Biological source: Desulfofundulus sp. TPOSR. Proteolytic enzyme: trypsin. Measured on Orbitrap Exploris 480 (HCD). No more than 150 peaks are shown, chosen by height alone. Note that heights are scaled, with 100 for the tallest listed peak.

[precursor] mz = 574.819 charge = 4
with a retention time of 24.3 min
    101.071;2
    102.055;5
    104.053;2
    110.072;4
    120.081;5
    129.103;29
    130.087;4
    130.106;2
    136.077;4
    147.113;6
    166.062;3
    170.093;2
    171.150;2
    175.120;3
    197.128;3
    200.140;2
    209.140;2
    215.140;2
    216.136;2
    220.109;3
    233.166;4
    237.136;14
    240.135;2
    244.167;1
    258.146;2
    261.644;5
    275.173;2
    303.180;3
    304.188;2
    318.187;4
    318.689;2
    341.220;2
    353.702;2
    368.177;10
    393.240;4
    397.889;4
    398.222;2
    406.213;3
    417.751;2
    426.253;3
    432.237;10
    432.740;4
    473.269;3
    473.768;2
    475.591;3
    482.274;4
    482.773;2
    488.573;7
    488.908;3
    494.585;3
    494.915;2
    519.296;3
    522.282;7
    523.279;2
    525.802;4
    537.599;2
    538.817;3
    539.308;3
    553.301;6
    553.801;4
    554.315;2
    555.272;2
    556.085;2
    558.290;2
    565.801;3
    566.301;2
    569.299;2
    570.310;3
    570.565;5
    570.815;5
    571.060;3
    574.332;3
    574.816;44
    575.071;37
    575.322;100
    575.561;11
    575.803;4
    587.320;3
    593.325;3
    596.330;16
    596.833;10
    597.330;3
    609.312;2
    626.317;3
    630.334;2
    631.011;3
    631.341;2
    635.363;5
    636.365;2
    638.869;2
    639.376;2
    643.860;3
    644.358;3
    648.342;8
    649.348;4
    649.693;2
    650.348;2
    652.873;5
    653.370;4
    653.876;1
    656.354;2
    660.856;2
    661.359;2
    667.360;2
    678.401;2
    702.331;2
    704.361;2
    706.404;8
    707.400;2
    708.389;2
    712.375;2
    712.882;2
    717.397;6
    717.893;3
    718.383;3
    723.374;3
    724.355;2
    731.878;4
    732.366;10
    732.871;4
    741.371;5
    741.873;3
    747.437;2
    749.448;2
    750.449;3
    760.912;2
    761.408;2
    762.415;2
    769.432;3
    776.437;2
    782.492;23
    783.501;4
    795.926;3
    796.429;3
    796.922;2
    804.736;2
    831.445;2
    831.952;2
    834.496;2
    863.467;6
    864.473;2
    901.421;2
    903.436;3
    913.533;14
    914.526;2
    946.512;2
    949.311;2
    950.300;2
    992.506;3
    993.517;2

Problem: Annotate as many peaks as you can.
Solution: 147.113 -> y1 +K | 275.173 -> y2 +Q | 406.213 -> y3 +M | 519.296 -> y4 +L | 648.342 -> y5 +E | 776.437 -> y6 +K | 863.467 -> y7 +S | 432.237 -> y7^2 | 992.506 -> y8 +E | 553.301 -> y9^2 +I | 667.360 -> y11^2 +LD | 731.878 -> y12^2 +E | 795.926 -> y13^2 +K | 831.445 -> y14^2 +A | 393.240 -> b3 +RVH | 522.282 -> b4 +E | 261.644 -> b4^2 | 635.363 -> b5 +L | 318.187 -> b5^2 | 706.404 -> b6 +A | 353.702 -> b6^2 | 834.496 -> b7 +K | 417.751 -> b7^2 | 482.274 -> b8^2 +E | 538.817 -> b9^2 +L | 596.330 -> b10^2 +D | 397.889 -> b10^3 | 652.873 -> b11^2 +I | 717.397 -> b12^2 +E | 760.912 -> b13^2 +S | 593.325 -> b15^3 +KE | 631.011 -> b16^3 +L | 129.103 -> y1-H2O | 130.087 -> y1-NH3 | 258.146 -> y2-NH3 | 630.334 -> y5-H2O | 723.374 -> y12-NH3^2 | 120.081 -> b2-NH3^2 | 946.512 -> b8-NH3 | 473.269 -> b8-H2O^2 | 587.320 -> b10-H2O^2 | 643.860 -> b11-H2O^2 | 708.389 -> b12-H2O^2 | 570.310 -> prec-H2O^4 | 570.565 -> prec-NH3^4 | 574.816 -> prec^4 | 200.140 -> internal-AK | 209.140 -> internal-VH-CO | 216.136 -> internal-SK | 237.136 -> internal-VH | 101.071 -> imm(Q) | 102.055 -> imm(E) | 104.053 -> imm(M) | 110.072 -> imm(H) | 130.106 -> y1-H2O 13C | 318.689 -> b5^2 13C | 398.222 -> b10^3 13C | 432.740 -> y7^2 13C | 473.768 -> b8-H2O^2 13C | 482.773 -> b8^2 13C | 553.801 -> y9^2 13C | 570.815 -> prec-NH3^4 13C | 575.071 -> prec^4 13C | 596.833 -> b10^2 13C | 597.330 -> b10^2 13C2 | 631.341 -> b16^3 13C | 636.365 -> b5 13C | 644.358 -> b11-H2O^2 13C | 649.348 -> y5 13C | 650.348 -> y5 13C2 | 653.370 -> b11^2 13C | 653.876 -> b11^2 13C2 | 717.893 -> b12^2 13C | 761.408 -> b13^2 13C | 796.429 -> y13^2 13C | 831.952 -> y14^2 13C | 864.473 -> y7 13C | 993.517 -> y8 13C

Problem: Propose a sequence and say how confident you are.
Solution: {"RVHELAKELDIESKELMQK": "very strong, 99%"}

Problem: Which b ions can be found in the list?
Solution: b3, b4, b5, b6, b7, b8, b9, b10, b11, b12, b13, b15 and b16.

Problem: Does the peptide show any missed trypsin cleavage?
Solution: missed=3; after R1, K7 and K14.

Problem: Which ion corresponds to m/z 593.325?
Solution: What appears at m/z 593.325 is b15^3, namely the first 15 residues (RVHELAKELDIESKE), charge 3+.

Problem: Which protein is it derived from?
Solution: Translation initiation factor IF-2 (infB, A0A1M6B4N7, Desulfofundulus thermosubterraneus), residues 5 to 23.